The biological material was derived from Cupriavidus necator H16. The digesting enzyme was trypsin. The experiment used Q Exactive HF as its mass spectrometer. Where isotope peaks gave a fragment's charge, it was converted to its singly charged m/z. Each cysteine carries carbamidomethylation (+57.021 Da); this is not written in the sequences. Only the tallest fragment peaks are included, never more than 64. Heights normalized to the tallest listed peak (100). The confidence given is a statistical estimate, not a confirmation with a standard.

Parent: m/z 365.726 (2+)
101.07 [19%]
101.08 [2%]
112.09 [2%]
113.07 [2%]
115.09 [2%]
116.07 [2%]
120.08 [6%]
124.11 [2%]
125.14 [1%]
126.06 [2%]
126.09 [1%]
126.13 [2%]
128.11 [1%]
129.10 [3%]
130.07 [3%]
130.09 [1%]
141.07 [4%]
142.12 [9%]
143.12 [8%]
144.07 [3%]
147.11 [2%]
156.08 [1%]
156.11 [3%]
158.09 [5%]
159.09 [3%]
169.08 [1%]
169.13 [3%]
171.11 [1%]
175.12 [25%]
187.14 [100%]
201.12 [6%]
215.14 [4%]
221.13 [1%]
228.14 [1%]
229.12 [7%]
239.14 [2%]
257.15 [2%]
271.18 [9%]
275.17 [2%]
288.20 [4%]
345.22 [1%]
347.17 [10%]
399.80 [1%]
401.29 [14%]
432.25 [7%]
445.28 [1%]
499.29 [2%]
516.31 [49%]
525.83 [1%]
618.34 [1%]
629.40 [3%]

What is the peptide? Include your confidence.
TIAQLGK
Certainty: high

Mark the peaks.
101.07 immonium Q, 129.10 y1-H2O, 130.09 y1-NH3, 143.12 int. LG-CO, 147.11 y1, 171.11 int. LG, 187.14 a2, 215.14 b2, 445.28 y4, 516.31 y5, 629.40 y6